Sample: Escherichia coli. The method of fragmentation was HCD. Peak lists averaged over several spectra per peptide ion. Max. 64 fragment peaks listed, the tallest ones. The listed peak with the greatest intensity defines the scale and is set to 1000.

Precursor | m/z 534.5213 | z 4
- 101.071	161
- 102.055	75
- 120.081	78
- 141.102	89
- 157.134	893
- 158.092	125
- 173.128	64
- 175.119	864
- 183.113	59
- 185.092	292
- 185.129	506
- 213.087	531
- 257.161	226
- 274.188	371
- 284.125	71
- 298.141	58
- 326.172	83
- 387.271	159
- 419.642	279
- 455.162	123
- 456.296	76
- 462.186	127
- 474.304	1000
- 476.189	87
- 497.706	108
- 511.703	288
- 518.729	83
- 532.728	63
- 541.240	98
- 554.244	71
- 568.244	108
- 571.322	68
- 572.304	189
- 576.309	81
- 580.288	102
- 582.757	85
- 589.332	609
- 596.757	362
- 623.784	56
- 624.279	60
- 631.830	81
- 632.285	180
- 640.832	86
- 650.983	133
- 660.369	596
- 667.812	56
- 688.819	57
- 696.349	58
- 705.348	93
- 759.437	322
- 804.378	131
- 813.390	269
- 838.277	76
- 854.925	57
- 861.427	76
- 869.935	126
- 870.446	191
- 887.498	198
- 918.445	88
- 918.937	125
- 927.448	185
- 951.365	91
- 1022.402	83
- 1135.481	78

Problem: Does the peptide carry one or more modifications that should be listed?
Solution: Yes; a potassium ion in place of a proton on E9.

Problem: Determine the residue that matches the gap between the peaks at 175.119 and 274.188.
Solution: Spacing 99.069 -> valine (V), residue mass 99.068.

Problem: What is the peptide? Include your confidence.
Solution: IAPDLSEEELIQVADSLVR plus a potassium ion in place of a proton (+37.956 Da), site not determined (confidence 0.99)

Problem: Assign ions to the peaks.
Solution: 175.119 -> y1 +R, 274.188 -> y2 +V, 387.271 -> y3 +L, 474.304 -> y4 +S, 589.332 -> y5 +D, 660.369 -> y6 +A, 759.437 -> y7 +V, 887.498 -> y8 +Q, 640.832 -> y11++ +E[Cation:K]LI, 813.390 -> y14++ +SEE, 869.935 -> y15++ +L, 927.448 -> y16++ +D, 185.129 -> b2 +IA, 1022.402 -> b9, 158.092 -> y1-NH3, 257.161 -> y2-NH3, 456.296 -> y4-H2O, 571.322 -> y5-H2O, 572.304 -> y5-NH3, 631.830 -> y11-H2O++, 696.349 -> y12-H2O++, 861.427 -> y15-NH3++, 918.445 -> y16-H2O++, 918.937 -> y16-NH3++, 157.134 -> a2, 185.092 -> internal-PD-CO, 213.087 -> internal-PD, 284.125 -> internal-APD, 326.172 -> internal-PDL, 101.071 -> immonium Q, 102.055 -> immonium E, 870.446 -> y15++ isotope